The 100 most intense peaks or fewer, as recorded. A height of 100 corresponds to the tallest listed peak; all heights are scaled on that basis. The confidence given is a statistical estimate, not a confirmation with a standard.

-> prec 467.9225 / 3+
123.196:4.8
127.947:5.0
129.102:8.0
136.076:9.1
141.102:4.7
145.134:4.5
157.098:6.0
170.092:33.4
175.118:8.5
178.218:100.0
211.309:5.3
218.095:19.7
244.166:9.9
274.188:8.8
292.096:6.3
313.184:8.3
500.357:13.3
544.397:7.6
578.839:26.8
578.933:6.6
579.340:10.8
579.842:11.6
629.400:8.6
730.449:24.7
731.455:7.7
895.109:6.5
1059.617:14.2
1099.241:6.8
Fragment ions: [(175.118, "y1"), (274.188, "y2"), (500.357, "y4"), (629.400, "y5"), (730.449, "y6"), (1059.617, "y8"), (578.839, "y9^2"), (218.095, "a2"), (579.340, "y9^2+i"), (579.842, "y9^2+2i"), (731.455, "y6+i")]
Putative peptide: NMPSK[GG]TELIVR (99%)
Chemical formula: C59H104N18O19S
Error: +0.8 ppm
Intensity explained: 40%
Bond coverage: 7 of 10
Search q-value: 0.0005
Protein: Chromodomain-helicase-DNA-binding protein 4 (CHD4, Q14839)
Residues: 965-975
Precursor neutral mass: 1400.746 Da
Residues the ladder does not order: N1-M2, S4-K5

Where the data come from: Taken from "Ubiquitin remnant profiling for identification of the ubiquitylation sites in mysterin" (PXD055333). This sample is of Homo sapiens origin. Conditions of this sample: strain: HEK293T; material: cells; genotype: mysterin RING finger and RZ finger mutant (H4014N/H4509A) overexpression; extract: K-ε-GG ubiquitin remnant peptide enrichment. The peptides come from proteins digested with trypsin. Spectra from Orbitrap Fusion Lumos, fragmentation method HCD.